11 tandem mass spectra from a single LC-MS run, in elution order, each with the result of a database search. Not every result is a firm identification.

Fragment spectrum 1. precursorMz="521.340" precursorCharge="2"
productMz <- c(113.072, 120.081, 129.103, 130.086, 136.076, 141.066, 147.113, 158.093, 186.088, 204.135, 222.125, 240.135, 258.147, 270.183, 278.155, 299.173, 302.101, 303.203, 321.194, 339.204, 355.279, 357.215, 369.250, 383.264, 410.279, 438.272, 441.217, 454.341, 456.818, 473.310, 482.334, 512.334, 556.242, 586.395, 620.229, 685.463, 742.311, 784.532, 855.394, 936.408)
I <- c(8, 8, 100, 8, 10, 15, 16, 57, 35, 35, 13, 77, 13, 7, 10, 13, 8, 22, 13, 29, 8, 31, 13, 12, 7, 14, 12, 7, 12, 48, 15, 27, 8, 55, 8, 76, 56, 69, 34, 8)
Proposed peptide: EKVVIGLVGK (99%)
Intensity explained: 65% | Bonds covered: 8 of 9 | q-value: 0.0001 | Source protein: CTP synthase (pyrG, A0A1M6KBS1) | Observed mass: 1040.665 Da | Order not fixed by the main ion series: G6-L7
Peak annotations:
147.113  y1
204.135  y2
303.203  y3
473.310  y5
586.395  y6
685.463  y7
784.532  y8
456.818  y9(2+)
258.147  b2
357.215  b3
129.103  y1-H2O
130.086  y1-NH3
240.135  b2-H2O
339.204  b3-H2O
438.272  b4-H2O
512.334  prec-H2O(2+)
270.183  int. VIG
369.250  int. VVIG
383.264  int. VIGL

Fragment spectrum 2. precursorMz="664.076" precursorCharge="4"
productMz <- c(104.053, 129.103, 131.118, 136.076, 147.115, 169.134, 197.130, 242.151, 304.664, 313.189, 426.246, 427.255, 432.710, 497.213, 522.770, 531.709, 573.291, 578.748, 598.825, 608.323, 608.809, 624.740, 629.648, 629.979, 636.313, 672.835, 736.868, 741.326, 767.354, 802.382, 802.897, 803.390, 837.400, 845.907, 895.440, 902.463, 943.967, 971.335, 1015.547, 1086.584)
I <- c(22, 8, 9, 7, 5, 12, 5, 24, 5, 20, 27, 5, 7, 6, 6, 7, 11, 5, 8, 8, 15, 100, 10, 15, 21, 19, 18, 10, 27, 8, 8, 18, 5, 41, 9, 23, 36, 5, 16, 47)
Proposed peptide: GSHSGPLMPVSMQQATP[Oxidation]SRFDGPPR (85%); else none of these (15%)
Intensity explained: 48% | Bonds covered: 11 of 24 | Source protein: Fructose-1,6-bisphosphate aldolase/phosphatase (fbp, A0A1M6EZI1) | Observed mass: 2652.275 Da | Order not fixed by the main ion series: G1-L7, P17-D21, G22-R25
Peak annotations:
426.246  y4
522.770  y9(2+)
573.291  y10(2+)
608.809  y11(2+)
672.835  y12(2+)
736.868  y13(2+)
802.382  y14(2+)
845.907  y15(2+)
895.440  y16(2+)
943.967  y17(2+)
629.648  y17(3+)
636.313  b7
767.354  b8
432.710  b9(2+)
837.400  y15-NH3(2+)
169.134  int. PV-CO
197.130  int. PV
104.053  imm(M)
629.979  y17(3+)+i
Looks chimeric with: IQAIVNELNGEK/2 at m/z 664.37, with y1 147.115, b2 242.151, b3 313.189, y7 803.390, y8 902.463, y9 1015.547, y10 1086.584

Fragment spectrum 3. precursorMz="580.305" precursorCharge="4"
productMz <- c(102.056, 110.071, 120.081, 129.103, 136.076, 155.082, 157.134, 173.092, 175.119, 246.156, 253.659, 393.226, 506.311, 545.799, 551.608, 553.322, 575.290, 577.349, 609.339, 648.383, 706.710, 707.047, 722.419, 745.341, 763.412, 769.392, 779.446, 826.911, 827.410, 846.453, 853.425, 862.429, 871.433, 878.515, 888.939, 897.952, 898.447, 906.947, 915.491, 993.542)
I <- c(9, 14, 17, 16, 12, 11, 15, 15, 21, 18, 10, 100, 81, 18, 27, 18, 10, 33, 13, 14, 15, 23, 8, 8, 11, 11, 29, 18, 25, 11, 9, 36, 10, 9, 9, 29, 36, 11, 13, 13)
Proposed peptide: EAGADRYLLKHETADAALFAR (90%)
Intensity explained: 70% | Bonds covered: 8 of 20 | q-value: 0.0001 | Source protein: Iron-only hydrogenase maturation protein HydE (SAMN02745219_01260, A0A1M6ENJ0) | Observed mass: 2317.191 Da | Order not fixed by the main ion series: E1-A2, G3-A14
Peak annotations:
175.119  y1
246.156  y2
393.226  y3
506.311  y4
253.659  y4(2+)
577.349  y5
648.383  y6
763.412  y7
706.710  y19(3+)
871.433  b16(2+)
906.947  b17(2+)
769.392  b14-H2O(2+)
826.911  b15-H2O(2+)
862.429  b16-H2O(2+)
897.952  b17-H2O(2+)
898.447  b17-NH3(2+)
102.056  a1
173.092  a2
110.071  imm(H)
120.081  imm(F)
136.076  imm(Y)
707.047  y19(3+)+i
827.410  b15-H2O(2+)+i

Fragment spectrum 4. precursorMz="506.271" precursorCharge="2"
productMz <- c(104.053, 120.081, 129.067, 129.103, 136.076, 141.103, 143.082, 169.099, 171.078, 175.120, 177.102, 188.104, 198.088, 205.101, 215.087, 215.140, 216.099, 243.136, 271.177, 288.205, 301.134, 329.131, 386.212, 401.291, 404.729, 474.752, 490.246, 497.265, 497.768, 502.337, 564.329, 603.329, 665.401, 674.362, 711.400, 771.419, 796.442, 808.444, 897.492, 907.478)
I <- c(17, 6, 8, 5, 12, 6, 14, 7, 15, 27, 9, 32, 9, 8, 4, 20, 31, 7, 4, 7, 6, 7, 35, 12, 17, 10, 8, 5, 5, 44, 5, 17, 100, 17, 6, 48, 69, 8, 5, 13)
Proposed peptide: NTMYTLLR (99%)
Intensity explained: 59% | Bonds covered: 7 of 7 | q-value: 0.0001 | Source protein: Glutamate 5-kinase (proB, A0A1M6FHX1) | Observed mass: 1010.527 Da | Order not fixed by the main ion series: none
Peak annotations:
175.120  y1
288.205  y2
401.291  y3
502.337  y4
665.401  y5
796.442  y6
897.492  y7
216.099  b2
271.177  y2-NH3
198.088  b2-H2O
329.131  b3-H2O
188.104  a2
497.265  prec-H2O(2+)
215.140  int. TL
104.053  imm(M)
136.076  imm(Y)
497.768  prec-H2O(2+)+i

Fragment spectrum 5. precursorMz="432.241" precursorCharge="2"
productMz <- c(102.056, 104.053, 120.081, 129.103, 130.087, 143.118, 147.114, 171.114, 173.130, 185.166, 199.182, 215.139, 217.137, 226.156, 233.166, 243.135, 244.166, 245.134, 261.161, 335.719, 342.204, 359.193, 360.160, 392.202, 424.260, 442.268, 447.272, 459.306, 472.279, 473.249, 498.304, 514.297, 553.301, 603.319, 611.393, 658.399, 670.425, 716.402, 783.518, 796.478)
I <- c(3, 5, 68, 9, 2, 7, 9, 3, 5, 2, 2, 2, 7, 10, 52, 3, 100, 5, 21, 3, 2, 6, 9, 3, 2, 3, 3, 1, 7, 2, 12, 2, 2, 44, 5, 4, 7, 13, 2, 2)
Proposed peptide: FLMIDPK (99%)
Intensity explained: 83% | Bonds covered: 6 of 6 | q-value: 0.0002 | Observed mass: 862.467 Da | Order not fixed by the main ion series: none
Peak annotations:
147.114  y1
244.166  y2
359.193  y3
472.279  y4
603.319  y5
716.402  y6
261.161  b2
392.202  b3
129.103  y1-H2O
130.087  y1-NH3
226.156  y2-H2O
233.166  a2
217.137  int. LM-CO
245.134  int. LM
360.160  int. MID
104.053  imm(M)
120.081  imm(F)

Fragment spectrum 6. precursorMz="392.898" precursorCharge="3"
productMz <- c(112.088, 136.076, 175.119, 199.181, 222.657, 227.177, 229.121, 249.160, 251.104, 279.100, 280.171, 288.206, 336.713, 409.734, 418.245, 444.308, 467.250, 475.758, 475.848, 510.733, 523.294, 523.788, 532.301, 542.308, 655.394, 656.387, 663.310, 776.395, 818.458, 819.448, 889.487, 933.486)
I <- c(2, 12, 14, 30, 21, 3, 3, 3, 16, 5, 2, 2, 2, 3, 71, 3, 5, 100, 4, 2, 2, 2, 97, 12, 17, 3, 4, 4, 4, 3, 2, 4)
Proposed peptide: LLDYLDRIR (99%)
Intensity explained: 95% | Bonds covered: 8 of 8 | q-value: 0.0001 | Observed mass: 1175.672 Da | Order not fixed by the main ion series: none
Peak annotations:
175.119  y1
288.206  y2
444.308  y3
222.657  y3(2+)
280.171  y4(2+)
336.713  y5(2+)
418.245  y6(2+)
475.758  y7(2+)
532.301  y8(2+)
227.177  b2
889.487  b7
542.308  y4-NH3
655.394  y5-NH3
818.458  y6-NH3
409.734  y6-NH3(2+)
933.486  y7-NH3
467.250  y7-NH3(2+)
523.294  y8-H2O(2+)
523.788  y8-NH3(2+)
199.181  a2
229.121  int. LD
251.104  int. DY-CO
279.100  int. DY
112.088  imm(R-NH3)
136.076  imm(Y)

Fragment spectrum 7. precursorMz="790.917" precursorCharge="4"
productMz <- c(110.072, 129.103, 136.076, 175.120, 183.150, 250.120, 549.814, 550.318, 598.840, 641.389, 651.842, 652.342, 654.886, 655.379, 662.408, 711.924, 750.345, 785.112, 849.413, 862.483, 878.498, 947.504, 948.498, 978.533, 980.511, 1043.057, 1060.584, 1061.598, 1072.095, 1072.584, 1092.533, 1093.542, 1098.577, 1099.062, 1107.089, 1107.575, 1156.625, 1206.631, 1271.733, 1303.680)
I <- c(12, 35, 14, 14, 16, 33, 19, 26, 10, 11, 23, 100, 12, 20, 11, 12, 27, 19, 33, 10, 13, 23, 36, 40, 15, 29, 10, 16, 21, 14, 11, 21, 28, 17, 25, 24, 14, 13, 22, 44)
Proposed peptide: HVATPDEVVQEGDEVEVKVLNVDRAEKR (60%); else none of these (40%)
Observed mass: 3159.639 Da
Peak annotations:
175.120  y1
978.533  y17(2+)
1043.057  y18(2+)
1107.089  y19(2+)
1156.625  y20(2+)
750.345  b7
849.413  b8
641.389  y5-H2O
1098.577  y19-NH3(2+)
110.072  imm(H)

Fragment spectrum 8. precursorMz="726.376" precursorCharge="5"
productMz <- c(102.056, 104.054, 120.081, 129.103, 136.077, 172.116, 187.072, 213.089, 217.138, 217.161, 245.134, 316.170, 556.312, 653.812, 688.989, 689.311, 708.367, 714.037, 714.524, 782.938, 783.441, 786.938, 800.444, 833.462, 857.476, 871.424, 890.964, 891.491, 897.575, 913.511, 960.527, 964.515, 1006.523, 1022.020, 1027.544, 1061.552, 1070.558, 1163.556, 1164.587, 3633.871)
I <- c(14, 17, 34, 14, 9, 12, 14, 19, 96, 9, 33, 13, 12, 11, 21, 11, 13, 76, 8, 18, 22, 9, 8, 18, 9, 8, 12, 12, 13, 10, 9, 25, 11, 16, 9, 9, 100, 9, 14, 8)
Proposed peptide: MIAAGEKVINFGAGEPDFDTPEHIKEAAMAAIRK (90%)
Intensity explained: 76% | Bonds covered: 13 of 33 | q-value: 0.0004 | Source protein: Aminotransferase (SAMN02745219_00479, A0A1M6BQT0) | Observed mass: 3626.844 Da | Order not fixed by the main ion series: M1-I2, A4-V8, F11-A13, G14-E15, P21-K25, E26-K34
Peak annotations:
960.527  y9
782.938  y14(2+)
833.462  y15(2+)
890.964  y16(2+)
964.515  y17(2+)
1022.020  y18(2+)
1070.558  y19(2+)
714.037  y19(3+)
1163.556  y21(2+)
245.134  b2
316.170  b3
800.444  b8
913.511  b9
1027.544  b10
129.103  y1-H2O
1061.552  y19-H2O(2+)
217.138  a2
187.072  int. GE
213.089  int. PD
102.056  imm(E)
104.054  imm(M)
120.081  imm(F)
783.441  y14(2+)+i

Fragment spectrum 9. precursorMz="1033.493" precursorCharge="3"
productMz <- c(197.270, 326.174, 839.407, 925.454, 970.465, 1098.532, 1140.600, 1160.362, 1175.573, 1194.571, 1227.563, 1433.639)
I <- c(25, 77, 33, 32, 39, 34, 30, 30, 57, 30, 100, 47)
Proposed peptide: GRIYYWMAGEPLDLEENGDDTDVQAIK (60%); else none of these (40%)
Observed mass: 3097.457 Da
Peak annotations:
1175.573  y11
1433.639  y13
839.407  b6
970.465  b7
1098.532  b9
1227.563  b10
326.174  int. PLD

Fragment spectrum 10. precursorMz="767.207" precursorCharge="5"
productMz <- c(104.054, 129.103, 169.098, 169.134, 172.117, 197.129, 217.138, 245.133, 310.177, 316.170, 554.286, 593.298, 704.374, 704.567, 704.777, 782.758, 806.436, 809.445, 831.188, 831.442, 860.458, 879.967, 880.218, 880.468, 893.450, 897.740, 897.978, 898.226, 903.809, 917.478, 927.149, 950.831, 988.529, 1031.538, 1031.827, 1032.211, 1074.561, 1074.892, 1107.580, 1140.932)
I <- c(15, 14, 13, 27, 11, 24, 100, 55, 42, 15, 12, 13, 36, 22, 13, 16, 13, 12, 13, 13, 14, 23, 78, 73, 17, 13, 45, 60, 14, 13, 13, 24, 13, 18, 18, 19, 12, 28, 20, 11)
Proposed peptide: MIAPVVEEIAAEYAGKVQVAKLNVDENQKTPADYK (90%)
Intensity explained: 55% | Bonds covered: 13 of 34 | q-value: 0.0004 | Source protein: Thioredoxin (SAMN02745219_02295, A0A1M6IDZ2) | Observed mass: 3830.999 Da | Order not fixed by the main ion series: M1-I2, P4-V5, A11-E12, Y13-V19, A20-D25, E26-T30, P31-D33, Y34-K35
Peak annotations:
310.177  y2
593.298  y5
917.478  y16(2+)
860.458  y23(3+)
927.149  y25(3+)
950.831  y26(3+)
988.529  y27(3+)
1031.538  y28(3+)
1074.561  y29(3+)
1107.580  y30(3+)
245.133  b2
316.170  b3
880.468  b25(3+)
129.103  y1-H2O
217.138  a2
169.098  int. AP
169.134  int. PV-CO
197.129  int. PV
554.286  int. PVVEE
104.054  imm(M)
1074.892  y29(3+)+i

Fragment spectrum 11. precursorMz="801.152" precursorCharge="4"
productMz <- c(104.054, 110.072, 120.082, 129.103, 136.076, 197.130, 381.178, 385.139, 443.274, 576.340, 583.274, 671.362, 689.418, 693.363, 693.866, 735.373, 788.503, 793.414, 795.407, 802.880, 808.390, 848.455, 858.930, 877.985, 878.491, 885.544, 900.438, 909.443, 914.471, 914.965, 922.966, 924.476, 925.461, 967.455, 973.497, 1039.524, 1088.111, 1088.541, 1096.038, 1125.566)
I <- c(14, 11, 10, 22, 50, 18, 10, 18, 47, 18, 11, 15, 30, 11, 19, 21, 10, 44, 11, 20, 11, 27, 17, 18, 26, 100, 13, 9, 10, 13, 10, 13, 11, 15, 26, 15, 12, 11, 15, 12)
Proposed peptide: KDQTYVLYNMTQEQLAHTLMPLGDYTK (90%)
Intensity explained: 37% | Bonds covered: 9 of 26 | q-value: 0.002 | Source protein: tRNA-specific 2-thiouridylase MnmA (mnmA, A0A1M6IDB0) | Observed mass: 3200.579 Da | Order not fixed by the main ion series: K1-V6, E13-M20, P21-L22, G23-K27
Peak annotations:
583.274  y5
793.414  y7
858.930  y15(2+)
922.966  y16(2+)
973.497  y17(2+)
1096.038  y19(2+)
735.373  b6
848.455  b7
1125.566  b9
129.103  y1-H2O
914.471  y16-NH3(2+)
104.054  imm(M)
110.072  imm(H)
136.076  imm(Y)

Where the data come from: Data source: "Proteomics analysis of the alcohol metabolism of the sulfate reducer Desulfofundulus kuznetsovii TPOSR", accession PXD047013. The sample material stems from Desulfofundulus sp. TPOSR. Conditions of this sample: strain: TPOSR (DSM 110707); genome: GCF_011393055.1; material: cells; treatment: lactate (20 mM) as electron donor; time: mid-exponential phase. Peptides were produced with trypsin as the protease. Instrument: Orbitrap Exploris 480, HCD.